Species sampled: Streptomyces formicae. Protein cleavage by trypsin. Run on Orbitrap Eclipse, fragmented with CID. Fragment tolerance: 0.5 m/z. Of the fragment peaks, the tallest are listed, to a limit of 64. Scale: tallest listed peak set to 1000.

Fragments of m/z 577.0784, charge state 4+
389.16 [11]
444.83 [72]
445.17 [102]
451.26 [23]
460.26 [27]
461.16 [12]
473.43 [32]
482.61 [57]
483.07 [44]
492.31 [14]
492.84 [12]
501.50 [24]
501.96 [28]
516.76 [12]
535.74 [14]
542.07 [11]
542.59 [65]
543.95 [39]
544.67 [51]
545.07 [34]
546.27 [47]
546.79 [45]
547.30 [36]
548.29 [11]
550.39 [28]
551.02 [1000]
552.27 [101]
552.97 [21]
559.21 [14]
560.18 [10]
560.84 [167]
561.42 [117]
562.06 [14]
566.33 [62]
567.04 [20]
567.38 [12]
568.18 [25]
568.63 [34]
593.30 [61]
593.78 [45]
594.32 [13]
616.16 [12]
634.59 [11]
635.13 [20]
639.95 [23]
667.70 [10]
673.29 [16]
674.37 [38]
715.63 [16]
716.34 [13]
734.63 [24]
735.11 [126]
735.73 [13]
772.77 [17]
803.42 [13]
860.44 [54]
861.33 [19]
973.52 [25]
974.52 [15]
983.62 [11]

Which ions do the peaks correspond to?
mz,ion
460.26,y4
674.37,y6
860.44,y8
973.52,y9
593.30,y11^2
560.84,b7^2
445.17,b9^3
861.33,y8 13C
974.52,y9 13C

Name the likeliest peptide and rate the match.
1) (+304.21)-RPVVINHPDLGETIAVRD | 99%

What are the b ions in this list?
b7 and b9.